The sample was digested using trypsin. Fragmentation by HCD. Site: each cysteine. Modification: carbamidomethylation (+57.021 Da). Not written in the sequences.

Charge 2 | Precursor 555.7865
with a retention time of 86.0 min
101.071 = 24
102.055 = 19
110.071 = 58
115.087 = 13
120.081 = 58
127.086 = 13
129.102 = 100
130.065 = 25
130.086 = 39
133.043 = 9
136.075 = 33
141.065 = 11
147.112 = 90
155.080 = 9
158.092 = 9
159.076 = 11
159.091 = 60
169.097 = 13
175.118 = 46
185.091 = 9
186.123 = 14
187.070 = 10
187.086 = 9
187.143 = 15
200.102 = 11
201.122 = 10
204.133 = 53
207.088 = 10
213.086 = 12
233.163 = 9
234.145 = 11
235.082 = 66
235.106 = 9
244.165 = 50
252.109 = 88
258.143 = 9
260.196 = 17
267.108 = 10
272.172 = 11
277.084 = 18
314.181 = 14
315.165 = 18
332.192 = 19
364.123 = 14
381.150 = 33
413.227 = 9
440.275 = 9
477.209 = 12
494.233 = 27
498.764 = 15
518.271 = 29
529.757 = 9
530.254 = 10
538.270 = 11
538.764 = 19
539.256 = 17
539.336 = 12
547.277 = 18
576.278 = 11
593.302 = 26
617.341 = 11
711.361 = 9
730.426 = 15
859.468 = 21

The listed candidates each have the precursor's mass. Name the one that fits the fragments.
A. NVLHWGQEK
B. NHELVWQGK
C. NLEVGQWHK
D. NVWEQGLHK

B fits best. Totals of matched b and y ions: 2 for A, 12 for B, 2 for C and 2 for D.

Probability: 99%
Ion assignments:
147.112: y1
204.133: y2
332.192: y3
518.271: y4
617.341: y5
730.426: y6
859.468: y7
498.764: y8++
252.109: b2
381.150: b3
494.233: b4
593.302: b5
129.102: y1-H2O
130.086: y1-NH3
186.123: y2-H2O
314.181: y3-H2O
315.165: y3-NH3
235.082: b2-NH3
364.123: b3-NH3
477.209: b4-NH3
576.278: b5-NH3
547.277: precursor-NH3++
267.108: int(HE)
101.071: Imm-Q
102.055: Imm-E
110.071: Imm-H
159.091: Imm-W